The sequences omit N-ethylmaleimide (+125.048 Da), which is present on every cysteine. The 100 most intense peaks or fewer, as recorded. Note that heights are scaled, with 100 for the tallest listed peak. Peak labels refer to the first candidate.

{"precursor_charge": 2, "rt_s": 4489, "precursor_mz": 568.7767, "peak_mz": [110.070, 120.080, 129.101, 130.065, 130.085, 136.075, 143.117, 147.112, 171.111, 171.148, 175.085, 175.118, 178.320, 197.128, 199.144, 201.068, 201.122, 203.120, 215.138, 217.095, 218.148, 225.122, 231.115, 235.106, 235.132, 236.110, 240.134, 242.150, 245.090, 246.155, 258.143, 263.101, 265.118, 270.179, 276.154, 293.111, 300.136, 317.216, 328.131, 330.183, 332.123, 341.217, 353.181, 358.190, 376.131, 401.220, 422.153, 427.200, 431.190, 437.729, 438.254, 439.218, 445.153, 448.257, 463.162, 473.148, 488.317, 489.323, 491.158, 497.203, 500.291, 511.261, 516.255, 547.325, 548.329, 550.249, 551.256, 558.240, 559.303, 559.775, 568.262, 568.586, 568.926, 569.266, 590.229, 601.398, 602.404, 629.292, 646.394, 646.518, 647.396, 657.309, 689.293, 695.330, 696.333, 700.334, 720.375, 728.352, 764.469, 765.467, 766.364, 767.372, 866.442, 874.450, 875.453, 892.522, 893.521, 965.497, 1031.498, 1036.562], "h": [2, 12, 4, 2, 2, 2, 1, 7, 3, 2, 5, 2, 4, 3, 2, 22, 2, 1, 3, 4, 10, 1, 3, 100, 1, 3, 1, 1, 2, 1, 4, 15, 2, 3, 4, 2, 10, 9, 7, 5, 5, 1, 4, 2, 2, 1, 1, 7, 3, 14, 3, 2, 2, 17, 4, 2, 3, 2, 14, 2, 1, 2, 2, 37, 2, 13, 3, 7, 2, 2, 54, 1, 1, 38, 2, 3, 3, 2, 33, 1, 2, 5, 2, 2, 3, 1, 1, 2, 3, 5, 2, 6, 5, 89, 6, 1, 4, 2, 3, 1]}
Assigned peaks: 235.106: a2; 874.450: y7; 547.325: y5; 646.394: y6; 448.257: y4; 263.101: b2; 491.158: b3; 437.729: y7²⁺; 120.080: imm(F); 300.136: internal CV-CO; 218.148: y2; 317.216: y3; 147.112: y1; 427.200: internal CVV; 328.131: internal CV; 558.240: internal CVVM; 875.453: y7 isotope; 330.183: internal VVM; 129.101: y1-H2O; 463.162: a3; 171.111: internal VA; 236.110: a2 isotope; 231.115: internal VM; 130.085: y1-NH3; 473.148: b3-H2O; 245.090: b2-H2O; 511.261: y8²⁺; 590.229: b4; 199.144: internal VV; 559.775: prec-H2O²⁺; 548.329: y5 isotope; 647.396: y6 isotope; 171.148: internal VV-CO; 689.293: b5; 201.122: y2-NH3; 376.131: internal FC; 203.120: internal VM-CO; 401.220: internal VMVA; 143.117: internal VA-CO
Candidates, best first:
1) DFCVVMVAK	0.99
PTMs: only the fixed ones | Calculated monoisotopic mass: 1135.5406 Da | Precursor mass error: -1.5 ppm | Backbone bonds with an ion: 8 of 8 | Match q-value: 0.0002 | Precursor neutral mass: 1135.539 Da

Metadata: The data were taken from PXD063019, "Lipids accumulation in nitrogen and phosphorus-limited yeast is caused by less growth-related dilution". Organisms in this study: Yarrowia lipolytica and Rhodotorula toruloides. Sample conditions: strain: IFO0880; material: cells; method: label-free data-dependent acquisition, Orbitrap Fusion Lumos. Protein digestion was performed with trypsin. The fragments were produced by HCD.